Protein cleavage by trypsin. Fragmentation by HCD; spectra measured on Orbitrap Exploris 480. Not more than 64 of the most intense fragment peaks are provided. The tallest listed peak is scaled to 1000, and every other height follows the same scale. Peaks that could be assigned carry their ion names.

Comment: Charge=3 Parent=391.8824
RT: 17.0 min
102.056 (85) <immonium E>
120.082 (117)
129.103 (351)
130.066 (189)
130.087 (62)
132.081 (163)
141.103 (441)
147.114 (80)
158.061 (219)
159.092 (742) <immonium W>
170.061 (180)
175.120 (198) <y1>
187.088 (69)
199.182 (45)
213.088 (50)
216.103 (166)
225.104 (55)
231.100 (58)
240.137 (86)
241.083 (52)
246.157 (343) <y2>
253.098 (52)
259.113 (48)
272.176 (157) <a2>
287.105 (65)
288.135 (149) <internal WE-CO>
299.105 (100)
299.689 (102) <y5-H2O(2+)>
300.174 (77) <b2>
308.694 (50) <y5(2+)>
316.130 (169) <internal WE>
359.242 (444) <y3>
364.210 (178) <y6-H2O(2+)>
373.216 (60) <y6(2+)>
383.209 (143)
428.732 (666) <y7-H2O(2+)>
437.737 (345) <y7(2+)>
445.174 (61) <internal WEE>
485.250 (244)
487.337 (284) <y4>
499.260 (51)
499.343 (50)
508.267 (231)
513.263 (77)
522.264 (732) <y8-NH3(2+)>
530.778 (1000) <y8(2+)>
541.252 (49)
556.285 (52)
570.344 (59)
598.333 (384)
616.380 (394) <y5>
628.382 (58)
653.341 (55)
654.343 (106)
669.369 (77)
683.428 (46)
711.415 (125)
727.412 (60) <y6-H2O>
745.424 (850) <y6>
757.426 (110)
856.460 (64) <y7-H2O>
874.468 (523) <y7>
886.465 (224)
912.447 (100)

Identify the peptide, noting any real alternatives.
IWEEEKIAR
Reliability: 99%
Also possible: none in contention

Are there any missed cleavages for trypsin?
1; cleavage was missed after K6.

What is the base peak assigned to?
At m/z 530.778 the ion is y8(2+), which denotes the last 8 residues (WEEEKIAR), charge 2+.

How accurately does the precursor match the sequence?
Compared with the calculated m/z (391.8803), the error amounts to +5.4 ppm.